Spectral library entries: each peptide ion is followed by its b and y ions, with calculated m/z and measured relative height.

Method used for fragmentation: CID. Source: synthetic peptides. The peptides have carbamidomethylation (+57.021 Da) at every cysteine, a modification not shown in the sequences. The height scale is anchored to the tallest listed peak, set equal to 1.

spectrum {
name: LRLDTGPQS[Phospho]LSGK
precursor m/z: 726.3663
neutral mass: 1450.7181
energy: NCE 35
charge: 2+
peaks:
270.192 | 0.07 (b2)
291.166 | 0.13 (y3)
328.690 | 0.01 (b6++)
377.216 | 0.01 (b7++)
383.277 | 0.05 (b3)
398.684 | 0.03 (y7++)
404.250 | 0.13 (y4)
427.194 | 0.01 (y8++)
441.246 | 0.02 (b8++)
498.303 | 1.00 (b4)
524.745 | 0.04 (b9++)
535.232 | 0.05 (y10++)
571.249 | 0.11 (y5)
581.287 | 0.09 (b10++)
591.774 | 0.07 (y11++)
599.351 | 0.20 (b5)
624.803 | 0.08 (b11++)
653.314 | 0.09 (b12++)
656.373 | 0.15 (b6)
669.824 | 0.68 (y12++)
699.307 | 0.10 (y6)
753.425 | 0.04 (b7)
796.360 | 0.08 (y7)
853.382 | 0.16 (y8)
881.484 | 0.18 (b8)
954.429 | 0.34 (y9)
1048.482 | 0.01 (b9)
1069.456 | 0.03 (y10)
1161.566 | 0.04 (b10)
1182.540 | 0.07 (y11)
1248.598 | 0.03 (b11)
1305.620 | 0.04 (b12)
1338.641 | 0.01 (y12)
}

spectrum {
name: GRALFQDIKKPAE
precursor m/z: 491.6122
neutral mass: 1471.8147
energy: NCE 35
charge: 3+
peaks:
148.060 | 0.06 (y1)
214.130 | 0.02 (b2)
219.098 | 0.04 (y2)
273.163 | 0.04 (b5++)
285.167 | 0.02 (b3)
286.674 | 0.03 (y5++)
316.150 | 0.14 (y3)
337.193 | 0.05 (b6++)
343.216 | 1.00 (y6++)
394.706 | 0.10 (b7++)
398.251 | 0.20 (b4)
400.729 | 0.08 (y7++)
444.245 | 0.28 (y4)
451.248 | 0.05 (b8++)
464.759 | 0.08 (y8++)
515.296 | 0.02 (b9++)
538.293 | 0.10 (y9++)
545.319 | 0.27 (b5)
572.340 | 0.47 (y5)
579.343 | 0.09 (b10++)
594.835 | 0.05 (y10++)
627.870 | 0.04 (b11++)
630.353 | 0.13 (y11++)
663.388 | 0.34 (b12++)
673.378 | 0.11 (b6)
685.424 | 0.09 (y6)
788.405 | 0.75 (b7)
800.451 | 0.14 (y7)
901.489 | 0.07 (b8)
1029.584 | 0.03 (b9)
}

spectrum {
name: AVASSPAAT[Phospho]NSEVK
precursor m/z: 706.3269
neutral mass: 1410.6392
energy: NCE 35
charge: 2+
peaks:
242.150 | 0.06 (b3)
246.181 | 0.04 (y2)
329.182 | 0.05 (b4)
375.224 | 0.03 (y3)
416.214 | 0.23 (b5)
450.197 | 0.03 (y8++)
462.256 | 0.04 (y4)
498.724 | 0.21 (y9++)
513.267 | 0.02 (b6)
542.240 | 0.05 (y10++)
576.299 | 0.09 (y5)
584.304 | 0.03 (b7)
585.756 | 0.10 (y11++)
621.274 | 0.43 (y12++)
655.341 | 0.03 (b8)
670.808 | 0.05 (y13++)
757.313 | 0.11 (y6)
828.350 | 0.07 (y7)
899.387 | 0.08 (y8)
950.398 | 0.01 (b10)
996.440 | 1.00 (y9)
1037.430 | 0.02 (b11)
1083.472 | 0.15 (y10)
1166.473 | 0.02 (b12)
1170.504 | 0.11 (y11)
1241.541 | 0.07 (y12)
1265.541 | 0.12 (b13)
}

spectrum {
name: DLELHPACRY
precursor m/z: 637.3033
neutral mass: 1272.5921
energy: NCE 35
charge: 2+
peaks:
229.118 | 0.05 (b2)
333.655 | 0.01 (y5++)
358.161 | 0.10 (b3)
402.185 | 0.09 (y6++)
458.727 | 0.07 (y7++)
471.245 | 0.04 (b4)
498.213 | 0.03 (y3)
523.248 | 0.06 (y8++)
546.766 | 0.07 (b9++)
569.250 | 0.03 (y4)
579.790 | 0.17 (y9++)
608.304 | 0.37 (b5)
666.303 | 1.00 (y5)
776.394 | 0.02 (b7)
803.362 | 0.33 (y6)
916.446 | 0.07 (y7)
1045.488 | 0.02 (y8)
}

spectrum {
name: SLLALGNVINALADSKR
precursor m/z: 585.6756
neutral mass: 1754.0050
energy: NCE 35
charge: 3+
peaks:
201.123 | 0.06 (b2)
314.207 | 0.06 (b3)
385.245 | 0.06 (b4)
498.329 | 0.09 (b5)
555.350 | 0.01 (b6)
600.838 | 0.06 (y11++)
629.349 | 0.63 (y12++)
685.891 | 0.34 (y13++)
721.410 | 0.46 (y14++)
777.952 | 1.00 (y15++)
}